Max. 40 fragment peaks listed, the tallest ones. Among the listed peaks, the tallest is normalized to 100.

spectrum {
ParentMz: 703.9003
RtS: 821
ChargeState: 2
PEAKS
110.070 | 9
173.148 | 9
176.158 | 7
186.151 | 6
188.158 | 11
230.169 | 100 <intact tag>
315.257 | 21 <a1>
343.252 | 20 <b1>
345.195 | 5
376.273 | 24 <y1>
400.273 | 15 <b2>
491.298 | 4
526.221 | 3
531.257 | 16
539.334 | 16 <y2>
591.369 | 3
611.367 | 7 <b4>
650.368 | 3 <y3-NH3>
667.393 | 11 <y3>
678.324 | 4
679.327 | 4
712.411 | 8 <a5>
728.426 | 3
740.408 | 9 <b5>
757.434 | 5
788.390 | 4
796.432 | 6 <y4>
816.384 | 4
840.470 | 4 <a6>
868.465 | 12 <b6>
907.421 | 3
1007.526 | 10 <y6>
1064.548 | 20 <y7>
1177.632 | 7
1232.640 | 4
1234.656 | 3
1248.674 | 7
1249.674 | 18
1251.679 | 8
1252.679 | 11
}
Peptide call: [TMT6plex]-LGPNEQYK[TMT6plex]
Posterior probability: 99%
Alternatives: none
Modifications: a TMT 6/10/11-plex tag on the N-terminus and a TMT 6/10/11-plex tag on K8
Calculated mass: 1405.7971 Da
Mass error: -7.9 ppm
Matched intensity: 64%
Bonds covered: 6 of 7
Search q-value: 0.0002
Measured neutral mass: 1405.786 Da
Residues the ladder does not order: P3-N4

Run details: They suggest casein labelled with tandem mass tags (TMT) and measured in four runs, possibly as a method or standard test. Digestion enzyme: trypsin. The experiment used HCD for fragmentation.